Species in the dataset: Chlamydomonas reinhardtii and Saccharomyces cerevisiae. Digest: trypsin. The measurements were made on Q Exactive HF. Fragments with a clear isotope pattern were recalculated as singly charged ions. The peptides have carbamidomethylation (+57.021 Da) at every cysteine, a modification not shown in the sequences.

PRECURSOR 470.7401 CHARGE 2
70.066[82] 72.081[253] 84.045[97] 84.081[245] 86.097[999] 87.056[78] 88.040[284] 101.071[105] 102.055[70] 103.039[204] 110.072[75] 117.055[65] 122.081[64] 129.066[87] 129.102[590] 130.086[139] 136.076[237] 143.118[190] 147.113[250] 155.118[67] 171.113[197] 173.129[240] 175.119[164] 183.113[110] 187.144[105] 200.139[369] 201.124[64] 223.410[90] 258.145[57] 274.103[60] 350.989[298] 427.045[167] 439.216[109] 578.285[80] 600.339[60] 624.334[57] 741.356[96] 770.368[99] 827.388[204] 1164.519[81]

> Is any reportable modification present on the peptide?
No modifications to list.

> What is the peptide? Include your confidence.
LGSSSQSFK
ID confidence: confident

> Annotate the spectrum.
y1 (147.11) | y7 (770.37) | y8 (827.39) | b2 (171.11) | b3 (258.15) | y1-H2O (129.10) | y1-NH3 (130.09) | a2 (143.12) | imm(Q-NH3) (84.05) | imm(K-NH3) (84.08) | imm(L/I) (86.10) | imm(Q) (101.07)

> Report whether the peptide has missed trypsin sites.
None were missed.